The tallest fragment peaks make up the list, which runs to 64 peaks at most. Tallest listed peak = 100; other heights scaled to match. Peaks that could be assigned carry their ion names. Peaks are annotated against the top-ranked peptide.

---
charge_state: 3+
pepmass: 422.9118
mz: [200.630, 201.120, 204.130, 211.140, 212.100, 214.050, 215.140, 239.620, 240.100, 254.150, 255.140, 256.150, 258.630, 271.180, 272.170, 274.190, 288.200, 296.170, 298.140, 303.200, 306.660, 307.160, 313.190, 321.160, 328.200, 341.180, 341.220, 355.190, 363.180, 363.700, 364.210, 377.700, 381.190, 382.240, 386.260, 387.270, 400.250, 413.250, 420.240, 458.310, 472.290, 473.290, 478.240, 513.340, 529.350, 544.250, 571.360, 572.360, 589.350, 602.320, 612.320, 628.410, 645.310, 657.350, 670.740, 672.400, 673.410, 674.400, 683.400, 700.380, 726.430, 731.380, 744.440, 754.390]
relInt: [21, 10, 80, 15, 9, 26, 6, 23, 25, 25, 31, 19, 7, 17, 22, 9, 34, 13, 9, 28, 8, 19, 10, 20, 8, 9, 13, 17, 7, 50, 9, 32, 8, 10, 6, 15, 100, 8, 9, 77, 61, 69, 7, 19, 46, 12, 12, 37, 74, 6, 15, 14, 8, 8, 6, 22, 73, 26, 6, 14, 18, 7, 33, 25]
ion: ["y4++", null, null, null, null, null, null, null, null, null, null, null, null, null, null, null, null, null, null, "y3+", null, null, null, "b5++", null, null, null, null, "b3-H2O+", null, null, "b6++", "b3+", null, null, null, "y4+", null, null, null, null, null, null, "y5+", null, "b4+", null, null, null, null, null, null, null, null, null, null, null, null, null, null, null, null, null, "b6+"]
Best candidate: HKDYPLIPVGK, very high
Mods: none | Formula: C60H95N15O15 | Calculated monoisotopic mass: 1265.7132 Da | Mass error: +0.3 ppm | Cleavages seen: 6 of 10 | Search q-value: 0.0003 | Termini: one end was not made by the enzyme

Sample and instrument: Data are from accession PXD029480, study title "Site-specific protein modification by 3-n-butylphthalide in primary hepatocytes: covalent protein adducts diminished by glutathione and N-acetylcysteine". Origin (species): Rattus norvegicus. The digesting enzyme was trypsin. Note that the instrument was Q Exactive HF-X.